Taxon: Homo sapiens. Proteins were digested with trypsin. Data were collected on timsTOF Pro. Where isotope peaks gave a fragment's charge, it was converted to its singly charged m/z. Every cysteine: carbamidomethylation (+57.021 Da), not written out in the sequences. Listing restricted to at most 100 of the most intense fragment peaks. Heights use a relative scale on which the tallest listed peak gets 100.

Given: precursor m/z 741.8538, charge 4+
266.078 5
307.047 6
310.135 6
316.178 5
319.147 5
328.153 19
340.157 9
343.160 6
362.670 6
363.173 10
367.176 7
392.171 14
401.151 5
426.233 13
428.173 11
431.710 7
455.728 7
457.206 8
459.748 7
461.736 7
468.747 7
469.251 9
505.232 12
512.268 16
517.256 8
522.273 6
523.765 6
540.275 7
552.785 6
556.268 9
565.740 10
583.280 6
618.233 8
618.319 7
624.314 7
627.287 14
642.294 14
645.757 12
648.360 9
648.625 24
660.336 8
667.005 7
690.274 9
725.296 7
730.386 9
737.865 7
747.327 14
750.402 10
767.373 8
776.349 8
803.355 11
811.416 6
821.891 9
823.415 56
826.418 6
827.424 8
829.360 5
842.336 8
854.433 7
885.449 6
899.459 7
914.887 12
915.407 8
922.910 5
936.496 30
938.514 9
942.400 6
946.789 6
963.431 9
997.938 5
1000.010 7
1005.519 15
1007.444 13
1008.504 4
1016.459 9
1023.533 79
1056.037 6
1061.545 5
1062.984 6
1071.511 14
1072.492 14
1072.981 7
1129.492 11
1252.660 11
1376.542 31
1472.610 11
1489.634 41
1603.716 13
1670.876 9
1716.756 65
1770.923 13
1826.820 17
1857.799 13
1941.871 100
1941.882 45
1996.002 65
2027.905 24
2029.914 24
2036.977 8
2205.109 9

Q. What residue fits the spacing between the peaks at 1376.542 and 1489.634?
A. Measured gap 113.092 versus residue mass 113.084: a match to leucine or isoleucine (L/I).

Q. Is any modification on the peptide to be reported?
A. Negative.

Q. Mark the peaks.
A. {"362.670": "b7++", "392.171": "y3", "426.233": "int. LSPQ", "457.206": "y7++", "459.748": "b9-H2O++", "468.747": "b9++", "512.268": "b10++", "627.287": "b6", "776.349": "y6", "823.415": "b8", "922.910": "y15++", "936.496": "b9", "1005.519": "b10-H2O", "1023.533": "b10", "1062.984": "y18-NH3++", "1071.511": "y18++", "1129.492": "y9", "1376.542": "y11", "1472.610": "y12-NH3", "1489.634": "y12", "1716.756": "y14", "1826.820": "y15-H2O", "1941.871": "y16"}

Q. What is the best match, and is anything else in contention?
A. SLGHMTPVLSPQNLLSCDTHQQQGCR
ID confidence: high

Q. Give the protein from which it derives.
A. Tubulointerstitial nephritis antigen-like (TINAGL1, Q9GZM7), residues 246 to 271.